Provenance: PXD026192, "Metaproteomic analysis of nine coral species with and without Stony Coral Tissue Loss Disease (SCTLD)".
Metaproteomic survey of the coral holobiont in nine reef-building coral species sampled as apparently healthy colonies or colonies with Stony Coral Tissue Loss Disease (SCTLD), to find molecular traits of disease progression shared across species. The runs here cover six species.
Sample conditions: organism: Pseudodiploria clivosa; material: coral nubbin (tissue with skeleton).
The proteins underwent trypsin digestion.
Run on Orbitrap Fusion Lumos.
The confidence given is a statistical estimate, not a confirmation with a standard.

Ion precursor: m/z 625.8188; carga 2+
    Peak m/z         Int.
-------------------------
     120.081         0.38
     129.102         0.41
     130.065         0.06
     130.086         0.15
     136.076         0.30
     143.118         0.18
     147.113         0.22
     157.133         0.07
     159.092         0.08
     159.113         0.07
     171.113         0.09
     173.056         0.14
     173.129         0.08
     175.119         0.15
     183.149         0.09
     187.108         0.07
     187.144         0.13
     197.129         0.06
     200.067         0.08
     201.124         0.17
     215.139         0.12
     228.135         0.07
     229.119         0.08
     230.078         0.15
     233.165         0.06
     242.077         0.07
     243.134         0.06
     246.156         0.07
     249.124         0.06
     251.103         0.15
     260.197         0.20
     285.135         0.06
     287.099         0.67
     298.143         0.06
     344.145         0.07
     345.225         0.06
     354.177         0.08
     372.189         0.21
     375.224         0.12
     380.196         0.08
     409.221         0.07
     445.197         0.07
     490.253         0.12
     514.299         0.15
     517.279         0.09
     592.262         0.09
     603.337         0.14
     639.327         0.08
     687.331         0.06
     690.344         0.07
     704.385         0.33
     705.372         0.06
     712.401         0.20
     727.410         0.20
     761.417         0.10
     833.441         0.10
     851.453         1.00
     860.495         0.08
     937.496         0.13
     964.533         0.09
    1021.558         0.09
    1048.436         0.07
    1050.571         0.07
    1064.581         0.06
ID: DGGGIFTLN[Deamidated]DLK [0.99]
Mods: deamidation on N9 | Molecular formula: C55H87N13O20 | Measured neutral mass: 1249.623 Da | Stretches of unproven order: D1-G2
Assignments: {"120.081": "F immonium", "129.102": "y1-H2O", "130.086": "y1-NH3", "143.118": "internal GI-CO", "147.113": "y1", "171.113": "internal GI", "173.056": "b2", "187.144": "internal TL-CO", "197.129": "internal TL-H2O", "201.124": "internal LN[Deamidated]-CO", "215.139": "internal TL", "228.135": "internal GGI", "229.119": "internal LN[Deamidated]", "230.078": "b3", "249.124": "internal FT", "260.197": "y2", "287.099": "b4", "344.145": "internal LN[Deamidated]D", "375.224": "y3", "445.197": "internal TLN[Deamidated]D", "490.253": "y4", "603.337": "y5", "704.385": "y6", "833.441": "y7-H2O", "851.453": "y7", "964.533": "y8", "1021.558": "y9"}